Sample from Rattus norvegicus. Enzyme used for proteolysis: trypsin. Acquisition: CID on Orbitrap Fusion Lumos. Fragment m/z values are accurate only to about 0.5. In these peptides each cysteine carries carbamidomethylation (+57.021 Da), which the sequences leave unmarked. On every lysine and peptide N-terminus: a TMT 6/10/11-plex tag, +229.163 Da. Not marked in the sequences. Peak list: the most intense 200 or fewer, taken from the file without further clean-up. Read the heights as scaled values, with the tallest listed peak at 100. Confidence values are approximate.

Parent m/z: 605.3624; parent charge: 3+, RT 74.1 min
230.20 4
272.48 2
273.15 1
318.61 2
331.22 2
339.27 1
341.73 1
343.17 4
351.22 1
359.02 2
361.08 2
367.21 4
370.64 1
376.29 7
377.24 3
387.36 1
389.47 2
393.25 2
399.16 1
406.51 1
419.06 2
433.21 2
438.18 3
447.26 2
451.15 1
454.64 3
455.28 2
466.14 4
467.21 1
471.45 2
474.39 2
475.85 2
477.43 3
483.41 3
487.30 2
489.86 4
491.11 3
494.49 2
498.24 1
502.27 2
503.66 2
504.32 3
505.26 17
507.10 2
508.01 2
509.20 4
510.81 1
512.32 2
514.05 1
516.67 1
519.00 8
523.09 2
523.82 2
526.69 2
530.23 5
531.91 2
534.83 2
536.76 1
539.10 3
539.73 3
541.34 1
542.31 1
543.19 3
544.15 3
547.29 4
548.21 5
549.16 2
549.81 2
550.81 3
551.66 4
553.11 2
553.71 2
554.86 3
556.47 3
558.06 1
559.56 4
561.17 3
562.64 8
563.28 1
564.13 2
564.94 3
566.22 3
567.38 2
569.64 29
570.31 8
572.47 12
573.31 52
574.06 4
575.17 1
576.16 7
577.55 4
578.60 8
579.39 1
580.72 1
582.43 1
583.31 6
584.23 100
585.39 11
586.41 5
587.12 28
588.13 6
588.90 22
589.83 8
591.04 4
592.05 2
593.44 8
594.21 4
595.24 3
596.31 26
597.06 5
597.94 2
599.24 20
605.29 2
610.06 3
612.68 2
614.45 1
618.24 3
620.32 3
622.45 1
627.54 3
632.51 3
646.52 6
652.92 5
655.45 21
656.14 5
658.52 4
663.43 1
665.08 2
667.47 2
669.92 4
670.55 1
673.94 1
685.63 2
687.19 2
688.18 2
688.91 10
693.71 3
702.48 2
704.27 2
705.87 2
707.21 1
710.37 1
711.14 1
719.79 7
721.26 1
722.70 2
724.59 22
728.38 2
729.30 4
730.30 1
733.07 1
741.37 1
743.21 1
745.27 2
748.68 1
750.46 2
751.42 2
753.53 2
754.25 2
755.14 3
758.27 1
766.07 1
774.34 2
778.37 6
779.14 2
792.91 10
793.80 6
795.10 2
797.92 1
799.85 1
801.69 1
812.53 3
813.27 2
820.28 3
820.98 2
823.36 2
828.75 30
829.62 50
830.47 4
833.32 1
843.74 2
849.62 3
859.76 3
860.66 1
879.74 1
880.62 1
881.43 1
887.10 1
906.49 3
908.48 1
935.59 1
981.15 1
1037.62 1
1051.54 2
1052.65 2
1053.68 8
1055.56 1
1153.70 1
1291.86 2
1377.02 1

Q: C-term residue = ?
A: Lysine, written K.

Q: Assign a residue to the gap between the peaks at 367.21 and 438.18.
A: Gap 70.97: alanine (A), residue mass 71.04.

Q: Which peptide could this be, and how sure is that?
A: HALKGAGTDEK
Certainty: near certain

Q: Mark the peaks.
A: 588.90 -> b8-H2O^2, 724.59 -> y10^2, 655.45 -> b9^2, 505.26 -> y2, 688.91 -> y9^2, 519.00 -> b6^2, 376.29 -> y1, 778.37 -> y5, 367.21 -> b1, 906.49 -> y7, 438.18 -> b2, 620.32 -> y3

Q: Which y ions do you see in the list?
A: y1, y2, y3, y5, y7, y9 and y10.

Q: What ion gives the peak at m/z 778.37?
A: m/z 778.37 represents y5, namely the last 5 residues (GTDEK), charge 1+.

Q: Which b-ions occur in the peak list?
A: b1, b2, b6 and b9.